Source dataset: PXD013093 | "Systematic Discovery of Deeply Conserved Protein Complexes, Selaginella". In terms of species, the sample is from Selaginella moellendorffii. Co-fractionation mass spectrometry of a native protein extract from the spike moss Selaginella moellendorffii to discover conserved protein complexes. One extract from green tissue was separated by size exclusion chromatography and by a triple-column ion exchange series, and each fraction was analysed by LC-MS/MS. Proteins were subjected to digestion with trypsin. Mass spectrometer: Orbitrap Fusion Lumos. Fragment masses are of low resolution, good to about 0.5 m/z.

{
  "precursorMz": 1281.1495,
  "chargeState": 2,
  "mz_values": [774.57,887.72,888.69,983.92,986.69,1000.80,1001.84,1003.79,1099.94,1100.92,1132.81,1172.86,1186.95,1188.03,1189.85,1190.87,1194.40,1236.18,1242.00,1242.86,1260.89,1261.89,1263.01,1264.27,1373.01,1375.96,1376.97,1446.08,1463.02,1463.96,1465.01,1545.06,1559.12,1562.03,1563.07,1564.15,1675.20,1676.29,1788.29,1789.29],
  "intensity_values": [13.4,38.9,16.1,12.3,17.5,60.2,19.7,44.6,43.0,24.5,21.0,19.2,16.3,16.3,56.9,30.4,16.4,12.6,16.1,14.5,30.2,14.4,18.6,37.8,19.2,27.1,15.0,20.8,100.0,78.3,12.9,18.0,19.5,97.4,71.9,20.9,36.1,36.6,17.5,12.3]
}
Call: DIVEM(ox)VALIVSDAGEW(diox)LNGQVVR (0.35) or anything else (0.65)
Measured neutral mass: 2560.284 Da
Matched peaks:
- b7, 774.57
- b8, 887.72
- b8 iso1, 888.69
- y8-NH3, 986.69
- b9, 1000.80
- b9 iso1, 1001.84
- y8, 1003.79
- b10, 1099.94
- b10 iso1, 1100.92
- y9, 1132.81
- y10-NH3, 1172.86
- b11, 1186.95
- y10, 1189.85
- y10 iso1, 1190.87
- y11, 1260.89
- y11 iso1, 1261.89
- b13, 1373.01
- y12, 1375.96
- y12 iso1, 1376.97
- y13, 1463.02
- y13 iso1, 1463.96
- y14-NH3, 1545.06
- b15, 1559.12
- y14, 1562.03
- y14 iso1, 1563.07
- y15, 1675.20
- y15 iso1, 1676.29
- y16, 1788.29
- y16 iso1, 1789.29